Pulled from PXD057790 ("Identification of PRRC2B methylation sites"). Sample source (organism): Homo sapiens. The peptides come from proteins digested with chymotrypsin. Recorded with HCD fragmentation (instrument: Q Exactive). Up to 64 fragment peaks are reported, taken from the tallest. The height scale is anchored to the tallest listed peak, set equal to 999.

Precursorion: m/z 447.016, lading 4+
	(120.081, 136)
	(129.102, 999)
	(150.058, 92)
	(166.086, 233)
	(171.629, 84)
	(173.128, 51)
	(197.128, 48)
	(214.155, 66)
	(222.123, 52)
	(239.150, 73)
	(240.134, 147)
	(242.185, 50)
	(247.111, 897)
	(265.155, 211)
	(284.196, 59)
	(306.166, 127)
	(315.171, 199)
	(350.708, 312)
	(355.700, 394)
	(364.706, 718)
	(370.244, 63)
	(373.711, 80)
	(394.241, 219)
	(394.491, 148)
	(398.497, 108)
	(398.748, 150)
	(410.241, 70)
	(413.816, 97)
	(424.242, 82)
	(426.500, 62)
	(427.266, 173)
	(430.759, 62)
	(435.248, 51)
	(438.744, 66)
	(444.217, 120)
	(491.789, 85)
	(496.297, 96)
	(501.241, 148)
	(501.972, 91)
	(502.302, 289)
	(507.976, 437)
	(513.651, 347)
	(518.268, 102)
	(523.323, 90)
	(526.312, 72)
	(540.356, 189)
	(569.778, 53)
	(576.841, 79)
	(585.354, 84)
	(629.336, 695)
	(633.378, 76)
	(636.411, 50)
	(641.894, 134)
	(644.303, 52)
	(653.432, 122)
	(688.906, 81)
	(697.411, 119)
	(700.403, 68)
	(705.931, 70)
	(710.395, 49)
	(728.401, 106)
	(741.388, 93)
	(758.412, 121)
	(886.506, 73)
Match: KQIGIIKTNKKTGQPM [good, 90%]
Formula: C78H141N23O22S; Theoretical neutral mass: 1784.0342 Da; Matched intensity: 24%; Cleavages seen: 6 of 15; Source protein: RNA-binding protein FUS (FUS, P35637); Observed mass: 1784.035 Da
Ion assignments:
247.111	y2
513.651	b14(3+)
540.356	b5
427.266	b4
240.134	b2-NH3
120.081	b2-H2O(2+)
653.432	b6
150.058	y1
523.323	b5-NH3
239.150	b2-H2O
410.241	b4-NH3
370.244	b3
284.196	int(IGI)
644.303	y6-NH3
636.411	b6-NH3